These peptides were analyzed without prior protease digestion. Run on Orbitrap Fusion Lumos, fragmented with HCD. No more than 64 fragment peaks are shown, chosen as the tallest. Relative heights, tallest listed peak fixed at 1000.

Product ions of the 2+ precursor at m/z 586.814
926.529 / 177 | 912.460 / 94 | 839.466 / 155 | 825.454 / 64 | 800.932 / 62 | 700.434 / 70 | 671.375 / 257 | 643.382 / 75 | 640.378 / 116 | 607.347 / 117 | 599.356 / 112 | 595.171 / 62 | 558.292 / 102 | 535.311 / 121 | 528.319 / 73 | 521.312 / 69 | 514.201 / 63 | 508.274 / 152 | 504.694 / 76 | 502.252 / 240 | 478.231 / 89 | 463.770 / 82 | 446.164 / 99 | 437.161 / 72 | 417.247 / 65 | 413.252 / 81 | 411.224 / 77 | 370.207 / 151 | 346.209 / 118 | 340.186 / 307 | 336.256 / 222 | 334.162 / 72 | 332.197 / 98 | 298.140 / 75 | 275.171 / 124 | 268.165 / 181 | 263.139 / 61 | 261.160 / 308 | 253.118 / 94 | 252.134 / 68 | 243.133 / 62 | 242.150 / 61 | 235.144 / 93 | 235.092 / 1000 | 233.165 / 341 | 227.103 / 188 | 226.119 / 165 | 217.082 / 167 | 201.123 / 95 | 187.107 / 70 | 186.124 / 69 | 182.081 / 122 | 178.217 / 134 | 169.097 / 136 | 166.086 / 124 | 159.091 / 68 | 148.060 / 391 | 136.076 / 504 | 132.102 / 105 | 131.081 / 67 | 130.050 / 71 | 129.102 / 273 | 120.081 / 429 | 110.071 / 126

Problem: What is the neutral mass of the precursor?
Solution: M = (m/z − 1.00728) × 2 = 1171.613 Da.

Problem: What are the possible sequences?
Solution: FLAPELPAVSE (prob. 99%)

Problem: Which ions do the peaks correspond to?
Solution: {"y1": 148.060, "y2": 235.092, "y3": 334.162, "y5": 502.252, "y9": 912.460, "b2": 261.160, "b3": 332.197, "b5": 558.292, "b6": 671.375, "b8": 839.466, "y1-H2O": 130.050, "y2-H2O": 217.082, "a2": 233.165, "a6": 643.382, "internal PAV": 268.165, "internal APE": 298.140, "internal PEL": 340.186, "internal LAPE": 411.224, "internal PELPA": 508.274, "internal PELPAV": 607.347, "Imm-F": 120.081}

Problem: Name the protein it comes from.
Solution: Trifunctional enzyme subunit beta, mitochondrial (HADHB, P55084), residues 206 to 216.

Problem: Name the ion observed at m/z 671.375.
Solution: You are looking at b6 at m/z 671.375, which corresponds to the first 6 residues (FLAPEL), charge 1+.

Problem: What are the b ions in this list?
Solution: b2, b3, b5, b6 and b8.